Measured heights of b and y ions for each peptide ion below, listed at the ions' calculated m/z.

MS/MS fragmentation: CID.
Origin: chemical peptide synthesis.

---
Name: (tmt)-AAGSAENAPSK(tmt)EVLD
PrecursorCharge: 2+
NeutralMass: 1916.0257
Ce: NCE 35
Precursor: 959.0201
m_z: [301.207,372.244,429.266,516.298,587.335,601.335,665.856,701.375,716.378,721.904,744.891,773.402,786.425,808.920,830.421,832.498,835.959,892.501,901.458,919.530,998.510,1016.583,1085.542,1087.620,1201.663,1330.705,1401.742,1488.774,1545.796,1616.833]
h: [4,5,4,7,8,3,2,4,17,18,3,4,66,4,20,5,84,100,62,10,3,32,2,11,13,4,3,2,2,4]
assignment: ["b1","b2","b3","b4","b5","y9++","y10++","y11++","b6","b11++","y12++","y13++","b12++","y14++","b7","y5","b13++","b14++","b8","y6","b9","y7","b10","y8","y9","y10","y11","y12","y13","y14"]

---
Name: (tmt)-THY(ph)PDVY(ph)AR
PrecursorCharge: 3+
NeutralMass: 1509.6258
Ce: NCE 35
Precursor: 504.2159
m_z: [175.119,234.642,246.156,331.218,352.144,356.157,400.671,404.683,462.197,468.277,489.186,511.731,522.185,588.254,590.715,633.246,668.764,703.281,711.306,800.334,808.359]
h: [25,10,5,5,2,56,68,4,65,67,69,5,8,37,4,13,100,16,28,46,1]
assignment: ["y1","b2++","y2","b1","y5++","b3++","y6++","b4++","b5++","b2","y3","b6++","y7++","y4","y8++","b7++","b8++","y5","b3","y6","b4"]

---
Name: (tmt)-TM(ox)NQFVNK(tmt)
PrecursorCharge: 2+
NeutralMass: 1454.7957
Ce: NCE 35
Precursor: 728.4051
m_z: [331.218,376.276,478.253,490.319,563.300,589.387,592.296,736.456,864.514,867.423,966.492,978.557,1080.535,1125.592]
h: [32,77,16,100,20,55,30,59,25,36,50,41,43,18]
assignment: ["b1","y1","b2","y2","y7++","y3","b3","y4","y5","b5","b6","y6","b7","y7"]

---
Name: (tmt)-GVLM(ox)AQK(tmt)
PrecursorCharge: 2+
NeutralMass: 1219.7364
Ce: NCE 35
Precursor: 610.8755
m_z: [287.192,361.707,376.276,386.260,418.249,467.783,499.344,504.334,575.371,646.380,717.417,722.407,835.491,845.475,934.559]
h: [23,4,100,74,8,25,67,36,100,31,24,32,46,51,12]
assignment: ["b1","y4++","y1","b2","y5++","y6++","b3","y2","y3","b4","b5","y4","y5","b6","y6"]

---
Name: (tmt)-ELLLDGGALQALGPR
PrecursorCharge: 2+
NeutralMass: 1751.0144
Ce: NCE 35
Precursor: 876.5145
m_z: [329.193,359.213,442.277,472.297,513.314,584.328,585.381,641.373,697.412,698.465,754.457,813.492,825.494,882.516,927.535,939.537,998.572,1054.564,1111.656,1167.648,1239.715,1280.732,1310.752,1393.816,1423.836,1480.857,1577.910]
h: [3,18,2,25,4,2,31,4,2,18,6,84,5,2,5,100,10,31,5,28,4,16,4,12,5,2,1]
assignment: ["y3","b1","y4","b2","y5","y12++","b3","y6","y14++","b4","y7","b5","y8","y9","b7","y10","b8","y11","b9","y12","b10","y13","b11","y14","b12","b13","b14"]

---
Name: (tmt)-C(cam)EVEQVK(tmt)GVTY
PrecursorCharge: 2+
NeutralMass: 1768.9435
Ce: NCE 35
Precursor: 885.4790
m_z: [390.201,519.243,618.312,666.373,694.884,744.418,747.354,794.942,796.477,875.413,895.545,974.481,1023.604,1152.646,1251.715,1331.739,1380.757]
h: [5,17,10,39,44,100,17,77,28,8,5,13,11,11,10,2,4]
assignment: ["b1","b2","b3","b7++","b8++","b9++","b4","b10++","y5","b5","y6","b6","y7","y8","y9","b7","y10"]

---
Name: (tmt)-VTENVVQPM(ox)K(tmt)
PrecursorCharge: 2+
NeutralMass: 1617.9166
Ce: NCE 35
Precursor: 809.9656
m_z: [329.239,376.276,430.286,523.311,559.329,620.364,645.850,673.372,748.422,772.440,847.491,871.509,946.559,999.567,1060.602,1096.620,1189.645,1243.655,1290.693]
h: [14,14,6,2,18,81,3,19,21,47,24,48,5,100,14,1,4,4,18]
assignment: ["b1","y1","b2","y2","b3","y3","y9++","b4","y4","b5","y5","b6","y6","b7","y7","b8","y8","b9","y9"]

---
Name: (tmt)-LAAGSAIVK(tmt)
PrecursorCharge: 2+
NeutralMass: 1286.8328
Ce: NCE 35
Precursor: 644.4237
m_z: [343.254,376.276,414.291,475.344,485.328,542.350,588.428,629.382,659.465,700.419,746.497,803.519,813.503,874.556,912.572,945.593]
h: [51,64,64,62,54,22,37,30,26,40,21,74,61,62,46,100]
assignment: ["b1","y1","b2","y2","b3","b4","y3","b5","y4","b6","y5","y6","b7","y7","b8","y8"]

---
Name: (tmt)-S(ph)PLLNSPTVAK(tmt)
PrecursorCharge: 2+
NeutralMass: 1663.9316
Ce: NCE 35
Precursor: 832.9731
m_z: [372.744,376.276,397.169,416.260,447.313,473.282,529.824,546.381,586.366,607.305,634.892,647.429,720.389,744.482,921.464,945.557,1018.517,1058.641,1119.565,1171.725,1218.633,1268.778,1289.670]
h: [1,39,36,2,20,9,1,11,7,11,8,8,45,33,4,42,2,18,2,2,2,100,10]
assignment: ["y5++","y1","b1","y6++","y2","y7++","y8++","y3","y9++","b3","y10++","y4","b4","y5","b6","y7","b7","y8","b8","y9","b9","y10","b10"]

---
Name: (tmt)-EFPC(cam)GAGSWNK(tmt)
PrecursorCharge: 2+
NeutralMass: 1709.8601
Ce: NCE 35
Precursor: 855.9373
m_z: [359.213,376.276,490.319,506.281,554.774,603.334,676.398,763.430,820.386,891.489,948.445,1035.477,1108.541,1205.594,1221.556,1335.599,1352.662]
h: [44,11,12,54,2,12,22,15,41,24,27,6,10,100,5,12,28]
assignment: ["b1","y1","y2","b2","y8++","b3","y3","y4","b5","y6","b7","b8","y8","y9","b9","b10","y10"]

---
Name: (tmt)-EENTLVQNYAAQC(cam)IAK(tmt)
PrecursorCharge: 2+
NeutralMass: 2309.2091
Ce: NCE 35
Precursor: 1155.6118
m_z: [359.213,376.276,447.313,488.255,560.397,602.298,698.366,703.346,720.428,816.430,848.486,911.988,915.498,919.523,990.560,1043.557,1157.600,1267.667,1320.663,1391.700,1395.725,1462.738,1494.794,1590.796,1607.878,1708.925,1750.827,1822.968,1863.911,1934.948,1952.011]
h: [7,25,24,15,12,16,1,36,33,82,34,1,100,49,54,55,6,53,34,38,95,35,53,21,17,17,6,14,19,16,7]
assignment: ["b1","y1","y2","b2","y3","b3","y10++","b4","y4","b5","y5","y14++","b6","y6","y7","b7","b8","y9","b9","b10","y10","b11","y11","b12","y12","y13","b13","y14","b14","b15","y15"]

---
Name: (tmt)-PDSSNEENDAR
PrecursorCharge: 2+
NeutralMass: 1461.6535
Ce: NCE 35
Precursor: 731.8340
m_z: [246.156,327.223,361.183,424.181,442.250,475.226,529.282,604.269,616.314,847.354,859.399,934.386,988.442,1021.418,1102.485,1136.445,1217.512,1288.549]
h: [52,1,4,2,84,17,10,28,8,7,22,9,29,77,5,5,100,8]
assignment: ["y2","b1","y3","y7++","b2","y4","b3","y5","b4","y7","b6","y8","b7","y9","b8","y10","b9","b10"]

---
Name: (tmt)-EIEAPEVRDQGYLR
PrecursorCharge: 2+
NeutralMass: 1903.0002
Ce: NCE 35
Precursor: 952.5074
m_z: [359.213,451.266,472.297,503.775,508.288,568.296,601.339,616.823,634.838,636.346,652.341,672.377,698.867,716.863,751.373,769.429,773.405,808.910,865.452,898.472,907.474,997.540,1006.543,1153.641,1232.638,1268.668,1303.675,1396.727,1432.718,1545.802,1616.812,1729.896]
h: [12,1,11,4,3,1,41,1,5,86,37,20,2,4,14,2,56,10,21,34,4,4,17,7,6,100,19,3,3,2,2,10]
assignment: ["b1","y3","b2","y8++","y4","y9++","b3","y10++","b9++","y5","y11++","b4","b10++","y12++","y6","b5","y13++","b12++","b13++","b6","y7","b7","y8","b8","y10","b9","y11","b10","y12","y13","b12","b13"]